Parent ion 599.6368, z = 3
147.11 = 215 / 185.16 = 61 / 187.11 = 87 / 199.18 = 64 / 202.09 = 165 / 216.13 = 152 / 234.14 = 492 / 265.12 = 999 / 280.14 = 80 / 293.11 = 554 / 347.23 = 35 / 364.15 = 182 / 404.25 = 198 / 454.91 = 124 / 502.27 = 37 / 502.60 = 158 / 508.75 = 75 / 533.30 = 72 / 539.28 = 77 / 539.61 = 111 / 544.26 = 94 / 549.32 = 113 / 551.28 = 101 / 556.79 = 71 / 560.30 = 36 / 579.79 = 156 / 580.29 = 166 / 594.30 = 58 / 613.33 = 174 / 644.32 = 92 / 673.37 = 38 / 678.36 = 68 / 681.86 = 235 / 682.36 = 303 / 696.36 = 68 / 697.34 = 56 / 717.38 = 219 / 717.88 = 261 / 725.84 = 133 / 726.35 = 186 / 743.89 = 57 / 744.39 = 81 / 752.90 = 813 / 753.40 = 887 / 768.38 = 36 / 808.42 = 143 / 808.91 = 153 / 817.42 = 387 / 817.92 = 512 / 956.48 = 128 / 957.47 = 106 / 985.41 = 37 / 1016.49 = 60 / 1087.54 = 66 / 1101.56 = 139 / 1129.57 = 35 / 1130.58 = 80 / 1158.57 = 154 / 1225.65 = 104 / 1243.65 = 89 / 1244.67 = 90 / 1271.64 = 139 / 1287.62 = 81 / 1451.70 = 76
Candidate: YEAAHLRPYYEGLSK
How sure: 99%
Calculated monoisotopic mass: 1795.8893 Da | Error: -0.4 ppm | Intensity explained: 76% | Bonds covered: 13 of 14 | From protein: Peptide ABC transporter substrate-binding protein (B9G79_16565, A0A1Z3NDN3) | Location: 74-88 | Taxon: Bdellovibrio bacteriovorus | Measured neutral mass: 1795.889 Da
Annotated peaks: 265.12 -> a2, 753.40 -> y13++ isotope, 752.90 -> y13++, 293.11 -> b2, 817.92 -> y14++ isotope, 234.14 -> y2, 817.42 -> y14++, 682.36 -> y11++ isotope, 717.88 -> y12++ isotope, 681.86 -> y11++, 717.38 -> y12++, 147.11 -> y1, 404.25 -> y4, 726.35 -> b12++ isotope, 364.15 -> b3, 613.33 -> y10++, 580.29 -> RPYY internal, 808.91 -> y14-NH3++, 216.13 -> y2-H2O, 808.42 -> y14-H2O++, 1101.56 -> b9, 725.84 -> b12++, 956.48 -> y8, 1225.65 -> y10, 551.28 -> b9++, 744.39 -> y13-NH3++, 280.14 -> AAH internal, 533.30 -> y5, 556.79 -> y9++, 696.36 -> y6, 743.89 -> y13-H2O++, 697.34 -> b11++, 502.27 -> y13+++, 347.23 -> y3

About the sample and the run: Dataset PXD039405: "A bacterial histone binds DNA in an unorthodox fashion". The study tests whether the histone-fold protein Bd0055 is an abundant chromatin component in the predatory bacterium Bdellovibrio bacteriovorus. Label-free proteomics was done on whole cell extracts of attack-phase cells and on sucrose-gradient fractions (soluble top fraction versus nucleoid fraction) to measure protein abundance and nucleoid enrichment. This deposit holds whole cell extract runs and top-fraction runs, each in duplicate. Sample details: organism: Bdellovibrio bacteriovorus; material: cells; extract: whole cell extract; method: Q Exactive, HCD, 120 min gradient. Digestion: trypsin. How were the ions fragmented? By HCD.